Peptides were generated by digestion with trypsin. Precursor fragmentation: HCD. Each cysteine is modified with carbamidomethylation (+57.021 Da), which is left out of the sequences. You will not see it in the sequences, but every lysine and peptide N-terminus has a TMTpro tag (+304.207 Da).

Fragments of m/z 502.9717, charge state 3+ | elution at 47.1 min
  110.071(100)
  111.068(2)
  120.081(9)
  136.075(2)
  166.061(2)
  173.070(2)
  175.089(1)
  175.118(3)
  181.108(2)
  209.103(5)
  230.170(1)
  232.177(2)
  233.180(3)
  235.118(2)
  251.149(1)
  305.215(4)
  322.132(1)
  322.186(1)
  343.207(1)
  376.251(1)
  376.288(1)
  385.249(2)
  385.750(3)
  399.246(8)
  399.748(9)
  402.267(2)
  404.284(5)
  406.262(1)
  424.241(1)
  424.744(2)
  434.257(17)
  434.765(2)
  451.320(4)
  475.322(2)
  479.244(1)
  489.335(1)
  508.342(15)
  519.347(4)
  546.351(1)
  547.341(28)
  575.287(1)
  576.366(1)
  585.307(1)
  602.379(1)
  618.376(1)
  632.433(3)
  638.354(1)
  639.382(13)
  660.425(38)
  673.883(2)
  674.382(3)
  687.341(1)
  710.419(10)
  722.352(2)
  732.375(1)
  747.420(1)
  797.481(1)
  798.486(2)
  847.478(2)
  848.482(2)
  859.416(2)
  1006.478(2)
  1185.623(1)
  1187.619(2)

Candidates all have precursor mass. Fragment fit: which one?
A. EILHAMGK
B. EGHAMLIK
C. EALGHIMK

A; EILHAMGK. b and y ion matches: 12 for A, 2 for B and 3 for C.

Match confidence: 99%
Fragment matches:
- 110.071: immonium H
- 181.108: int. HA-CO
- 209.103: int. HA
- 251.149: int. LH
- 305.215: intact tag
- 322.186: int. LHA
- 399.246: b4++
- 406.262: a1
- 424.241: y5++
- 434.257: b1
- 434.765: b5++
- 451.320: y1
- 508.342: y2
- 519.347: a2
- 547.341: b2
- 632.433: a3
- 639.382: y3
- 660.425: b3
- 710.419: y4
- 797.481: b4
- 847.478: y5